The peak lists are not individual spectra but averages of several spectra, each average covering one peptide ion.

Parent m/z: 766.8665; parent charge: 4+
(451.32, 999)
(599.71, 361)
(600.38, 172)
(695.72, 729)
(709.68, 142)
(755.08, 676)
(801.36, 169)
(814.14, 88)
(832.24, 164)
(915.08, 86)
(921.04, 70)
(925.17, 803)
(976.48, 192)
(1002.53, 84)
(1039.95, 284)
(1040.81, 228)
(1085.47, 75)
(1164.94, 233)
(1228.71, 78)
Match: (itraq8)-C(cam)SDFSTTIDSSLTMVMGDDM(ox)VK(itraq8) (confidence 35%); (itraq8)-C(cam)SDFSTTIDSSLTM(ox)VMGDDMVK(itraq8) (confidence 10%); (itraq8)-C(cam)SDFSTTIDSSLTMVM(ox)GDDMVK(itraq8) (confidence 10%); none of these (confidence 45%)
Identified fragments (top candidate): 451.32 y1; 801.36 b12-H2O++ or b12-NH3++; 814.14 b4; 925.17 y14++; 1002.53 b6; 1085.47 b7-H2O

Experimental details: Biological source: Arabidopsis thaliana. Fragment ions were generated by CID. Expect fragment mass errors of up to 0.5 m/z.